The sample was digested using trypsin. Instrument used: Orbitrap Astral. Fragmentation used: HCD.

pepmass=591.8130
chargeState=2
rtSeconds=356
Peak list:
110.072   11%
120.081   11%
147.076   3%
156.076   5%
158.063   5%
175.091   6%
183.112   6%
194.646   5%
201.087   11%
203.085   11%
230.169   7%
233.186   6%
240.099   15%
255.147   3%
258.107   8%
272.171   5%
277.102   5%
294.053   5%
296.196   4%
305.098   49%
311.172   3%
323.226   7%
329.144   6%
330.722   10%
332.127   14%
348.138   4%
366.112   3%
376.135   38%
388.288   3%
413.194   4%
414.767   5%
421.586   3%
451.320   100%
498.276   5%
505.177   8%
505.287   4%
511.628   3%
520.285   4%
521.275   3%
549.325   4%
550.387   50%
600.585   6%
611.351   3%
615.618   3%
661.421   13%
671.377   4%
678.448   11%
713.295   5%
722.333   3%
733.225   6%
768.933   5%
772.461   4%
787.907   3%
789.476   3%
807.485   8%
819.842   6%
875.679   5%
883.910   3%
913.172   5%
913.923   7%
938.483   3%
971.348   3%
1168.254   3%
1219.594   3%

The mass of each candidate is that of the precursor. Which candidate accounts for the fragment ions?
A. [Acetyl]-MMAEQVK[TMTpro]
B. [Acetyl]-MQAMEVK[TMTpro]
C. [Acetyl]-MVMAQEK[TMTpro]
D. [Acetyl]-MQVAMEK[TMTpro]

[Acetyl]-MMAEQVK[TMTpro] (A). Number of matched b and y ions: 8 for A, 3 for B, 2 for C and 2 for D.

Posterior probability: 0.99
Interpreted peaks:
internal MA-28	175.091
internal AE	201.087
internal MA	203.085
internal EQ-18	240.099
internal EQ	258.107
a2	277.102
b2	305.098
internal AEQ	329.144
internal MAE	332.127
a3	348.138
b3	376.135
y1	451.320
b4	505.177
y6^2	505.287
y2	550.387
y3-17	661.421
y3	678.448
y4-18	789.476
y4	807.485